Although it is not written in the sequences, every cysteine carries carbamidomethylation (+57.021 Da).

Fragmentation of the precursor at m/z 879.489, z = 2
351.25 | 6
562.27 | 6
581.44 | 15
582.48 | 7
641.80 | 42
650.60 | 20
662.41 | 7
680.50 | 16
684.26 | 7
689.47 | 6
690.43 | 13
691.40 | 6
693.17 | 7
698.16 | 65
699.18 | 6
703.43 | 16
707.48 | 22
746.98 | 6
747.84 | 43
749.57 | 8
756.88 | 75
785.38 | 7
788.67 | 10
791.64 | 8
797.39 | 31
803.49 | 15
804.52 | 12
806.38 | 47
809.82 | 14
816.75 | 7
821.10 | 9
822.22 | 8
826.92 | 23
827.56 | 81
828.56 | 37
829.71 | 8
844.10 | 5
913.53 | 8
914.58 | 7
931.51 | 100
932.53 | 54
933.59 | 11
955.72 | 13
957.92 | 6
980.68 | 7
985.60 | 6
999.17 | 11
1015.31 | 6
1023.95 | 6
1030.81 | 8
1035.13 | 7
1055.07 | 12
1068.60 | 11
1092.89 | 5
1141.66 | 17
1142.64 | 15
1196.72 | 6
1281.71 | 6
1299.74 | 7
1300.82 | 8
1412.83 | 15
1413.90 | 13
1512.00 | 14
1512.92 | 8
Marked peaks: 827.56 (y8), 955.72 (y9 +Q), 1068.60 (y10 +L), 1196.72 (y11 +K), 562.27 (b5), 690.43 (b6 +K), 803.49 (b7 +L), 931.51 (b8 +Q), 1141.66 (b10 +PL), 1299.74 (b12 +GT), 650.60 (b12²⁺), 1412.83 (b13 +I), 1512.00 (b14 +V), 785.38 (b7-H2O), 913.53 (b8-H2O), 1281.71 (b12-H2O), 662.41 (a6), 691.40 (b6 isotope), 828.56 (y8 isotope), 932.53 (b8 isotope), 1142.64 (b10 isotope), 1413.90 (b13 isotope)
Candidate sequences: {"DLGEFKLQPLGTIVVE": "almost certain"}
Modified residues: none | Molecular formula: C81H132N18O25 | Monoisotopic mass: 1756.9611 Da | Share of listed intensity explained: 42% | Cleavages seen: 8 of 15 | Source protein: Cell polarity protein alp11 (alp11, Q10235) | Residues: 67-82 | Measured neutral mass: 1756.963 Da | Stretches of unproven order: D1-F5, P9-L10, G11-T12, V15-E16

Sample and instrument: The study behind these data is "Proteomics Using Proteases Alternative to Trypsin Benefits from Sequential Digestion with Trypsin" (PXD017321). This one is from Schizosaccharomyces pombe OY26. The sample: strain: oy26; material: whole cell lysate; extract: in-gel digest with AspN. Protease: Asp-N. Fragmentation by CID; spectra measured on LTQ Orbitrap Elite. Expect fragment mass errors of up to 0.5 m/z.